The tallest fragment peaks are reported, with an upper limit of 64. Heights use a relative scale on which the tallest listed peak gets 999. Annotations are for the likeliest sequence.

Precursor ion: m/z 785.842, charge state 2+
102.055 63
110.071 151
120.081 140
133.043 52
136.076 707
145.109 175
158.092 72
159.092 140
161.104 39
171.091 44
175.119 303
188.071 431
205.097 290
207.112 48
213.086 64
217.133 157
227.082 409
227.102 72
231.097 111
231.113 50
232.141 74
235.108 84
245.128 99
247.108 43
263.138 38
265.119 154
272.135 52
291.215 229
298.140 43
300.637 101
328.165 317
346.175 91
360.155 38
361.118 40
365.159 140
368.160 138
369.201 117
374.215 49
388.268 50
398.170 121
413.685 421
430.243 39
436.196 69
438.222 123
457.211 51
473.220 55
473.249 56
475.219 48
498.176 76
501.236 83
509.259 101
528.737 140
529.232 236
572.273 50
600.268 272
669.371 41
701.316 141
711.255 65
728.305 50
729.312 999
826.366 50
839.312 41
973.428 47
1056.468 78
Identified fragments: 205.097 [y1+ +W]; 368.160 [y2+ +Y]; 232.141 [b1+ +(+144.10)-S]; 369.201 [b2+ +H]; 529.232 [b3+ +C(+57.02)]; 600.268 [b4+ +A]; 729.312 [b5+ +E]; 365.159 [b5++]; 826.366 [b6+ +P]; 413.685 [b6++]; 973.428 [b7+ +F]; 1056.468 [b8-H2O+]; 528.737 [b8-H2O++]; 501.236 [a3+]; 572.273 [a4+]; 701.316 [a5+]; 213.086 [int(TE-H2O)]; 217.133 [int(PF-CO)]; 227.102 [int(EP)]; 231.097 [int(TE)]; 245.128 [int(PF)]; 298.140 [int(AEP)]; 328.165 [int(PFT-H2O)]; 346.175 [int(PFT)]; 361.118 [int(C(+57.02)AE)]; 475.219 [int(EPFT)]; 498.176 [int(HC(+57.02)AE)]; 102.055 [immonium E]; 110.071 [immonium H]; 120.081 [immonium F]; 133.043 [immonium C(cam)]; 136.076 [immonium Y]; 159.092 [immonium W]; 145.109 [cleaved tag]
ID: (+144.10)-SHC(+57.02)AEPFTEYW, very strong, 99%
Modified residues: an iTRAQ 4-plex tag on the N-terminus and carbamidomethylation on C3; Formula: C69[13C]3H95N16[15N]O21S; Calculated monoisotopic mass: 1569.6680 Da; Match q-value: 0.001; Protein: NADH dehydrogenase [ubiquinone] 1 alpha subcomplex subunit 8 (Ndufa8, Q9DCJ5); Taxon: Mus musculus; Neutral mass: 1569.669 Da; Residues whose order the peaks leave open: T8-E9

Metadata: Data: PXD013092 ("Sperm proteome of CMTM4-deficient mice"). Sample species: Mus musculus. Sample conditions: material: sperm; itraq mix: Cmtm4 knockout and wild type. Digest: trypsin. Mass spectrometer used: Q Exactive.